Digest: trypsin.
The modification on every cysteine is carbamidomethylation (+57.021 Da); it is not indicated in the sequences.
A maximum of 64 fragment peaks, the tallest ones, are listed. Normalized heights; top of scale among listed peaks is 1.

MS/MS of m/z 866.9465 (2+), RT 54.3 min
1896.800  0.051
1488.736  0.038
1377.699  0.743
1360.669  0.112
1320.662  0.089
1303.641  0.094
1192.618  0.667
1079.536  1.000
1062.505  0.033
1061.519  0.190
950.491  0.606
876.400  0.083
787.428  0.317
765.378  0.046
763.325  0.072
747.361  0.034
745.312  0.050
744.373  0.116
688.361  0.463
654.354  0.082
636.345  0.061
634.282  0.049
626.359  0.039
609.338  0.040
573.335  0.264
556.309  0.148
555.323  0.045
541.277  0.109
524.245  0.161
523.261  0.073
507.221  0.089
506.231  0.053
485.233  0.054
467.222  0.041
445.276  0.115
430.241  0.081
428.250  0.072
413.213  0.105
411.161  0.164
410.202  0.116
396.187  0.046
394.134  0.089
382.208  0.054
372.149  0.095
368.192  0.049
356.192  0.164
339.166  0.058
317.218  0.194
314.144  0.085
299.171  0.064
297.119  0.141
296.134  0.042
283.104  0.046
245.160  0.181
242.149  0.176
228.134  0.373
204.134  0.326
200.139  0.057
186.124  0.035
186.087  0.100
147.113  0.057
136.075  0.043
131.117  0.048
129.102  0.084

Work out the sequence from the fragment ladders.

Neutral precursor mass: 1731.878 Da, from m/z 866.9465 at charge 2+.

y-ion ladder, read starting at the C-terminus, from H2O plus a proton (19.018):
y1 147.113: +128.095 = K
y2 204.134: +57.021 = G
y3 317.218: +113.084 = L/I
y4 445.276: +128.058 = Q
y5 573.335: +128.059 = Q
y6 688.361: +115.026 = D
y7 787.428: +99.067 = V
y8 950.491: +163.063 = Y
y9 1079.536: +129.045 = E
y10 1192.618: +113.082 = L/I
y12 1377.699: +185.081 = a gap that fits A + N, or G + Q (order open)
Whole peptide (MH+) minus the last y ion: 355.19 = an unread stretch

b series, reading in from the N-terminus, initial value a proton (1.007):
b 228.134: +227.127 = a gap that fits A + R, or L/I + N, or Q + V (order open)
b 356.192: +128.058 = Q
b 413.213: +57.021 = G
b 541.277: +128.064 = Q
b 654.354: +113.077 = L/I

Reading, N- to C-terminus: [gap 227.127]QGQLEYVDQQLGK (unresolved stretches are given as masses). Any L could be I.

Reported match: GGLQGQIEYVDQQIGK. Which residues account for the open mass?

Gap 227.127 -> GGL (227.127)
Peptide mass: 1731.879 Da (calculated).

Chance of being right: 99%
Annotated peaks: 147.113 y1 +K | 204.134 y2 +G | 317.218 y3 +I | 445.276 y4 +Q | 573.335 y5 +Q | 688.361 y6 +D | 787.428 y7 +V | 950.491 y8 +Y | 1079.536 y9 +E | 1192.618 y10 +I | 1377.699 y12 +GQ | 228.134 b3 +GGL | 356.192 b4 +Q | 413.213 b5 +G | 541.277 b6 +Q | 654.354 b7 +I | 129.102 y1-H2O | 186.124 y2-H2O | 428.250 y4-NH3 | 556.309 y5-NH3 | 1061.519 y9-H2O | 1062.505 y9-NH3 | 1303.641 y11-NH3 | 1360.669 y12-NH3 | 1488.736 y13-NH3 | 744.373 y13-H2O(2+) | 339.166 b4-NH3 | 396.187 b5-NH3 | 523.261 b6-H2O | 524.245 b6-NH3 | 636.345 b7-H2O | 200.139 a3 | 626.359 a7 | 186.087 int. QG | 242.149 int. LQ | 299.171 int. GLQ | 314.144 int. QGQ | 372.149 int. DQQ | 485.233 int. DQQI | 136.075 Y immonium